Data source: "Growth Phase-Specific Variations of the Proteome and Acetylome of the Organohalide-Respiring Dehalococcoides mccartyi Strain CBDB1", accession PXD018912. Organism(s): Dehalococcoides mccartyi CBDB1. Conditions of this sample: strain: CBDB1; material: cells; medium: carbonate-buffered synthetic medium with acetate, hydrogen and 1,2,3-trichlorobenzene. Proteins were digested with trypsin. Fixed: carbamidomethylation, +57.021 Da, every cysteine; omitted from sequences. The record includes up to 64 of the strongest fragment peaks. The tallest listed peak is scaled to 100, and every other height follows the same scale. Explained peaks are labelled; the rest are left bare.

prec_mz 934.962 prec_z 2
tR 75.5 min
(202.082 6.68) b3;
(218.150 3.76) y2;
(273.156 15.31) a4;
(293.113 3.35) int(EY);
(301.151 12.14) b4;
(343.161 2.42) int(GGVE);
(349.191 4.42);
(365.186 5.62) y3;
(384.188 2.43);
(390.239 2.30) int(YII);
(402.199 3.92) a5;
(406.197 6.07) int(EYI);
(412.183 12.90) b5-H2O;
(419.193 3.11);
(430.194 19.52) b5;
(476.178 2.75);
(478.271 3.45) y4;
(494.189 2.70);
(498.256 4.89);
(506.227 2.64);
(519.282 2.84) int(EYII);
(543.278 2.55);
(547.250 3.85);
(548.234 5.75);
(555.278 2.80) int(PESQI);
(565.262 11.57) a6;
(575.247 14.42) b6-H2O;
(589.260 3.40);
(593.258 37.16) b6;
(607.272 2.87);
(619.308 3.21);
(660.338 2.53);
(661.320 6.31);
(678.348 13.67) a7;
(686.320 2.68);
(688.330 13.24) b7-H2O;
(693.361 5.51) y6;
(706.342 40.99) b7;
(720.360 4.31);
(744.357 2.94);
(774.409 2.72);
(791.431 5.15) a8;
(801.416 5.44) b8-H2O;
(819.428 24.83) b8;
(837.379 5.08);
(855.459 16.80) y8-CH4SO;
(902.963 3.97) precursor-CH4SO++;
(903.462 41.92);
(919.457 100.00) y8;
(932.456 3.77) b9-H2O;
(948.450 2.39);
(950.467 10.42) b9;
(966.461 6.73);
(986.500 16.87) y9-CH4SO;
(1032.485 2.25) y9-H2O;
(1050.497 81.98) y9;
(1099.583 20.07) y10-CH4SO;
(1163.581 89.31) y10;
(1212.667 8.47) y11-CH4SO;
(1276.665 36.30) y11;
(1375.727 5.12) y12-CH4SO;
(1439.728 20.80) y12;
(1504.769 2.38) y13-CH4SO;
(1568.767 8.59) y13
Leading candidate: SGGVEYIIMPESQIM(ox)AK
Estimated confidence: 99%
Theoretical neutral mass: 1867.9060 Da | Bonds covered: 11 of 16 | Protein match: Co-chaperonin GroES (groES, A0A916KN43) | Neutral mass: 1867.909 Da | Residues the ladder does not order: S1-G3, P10-E11, S12-Q13, A16-K17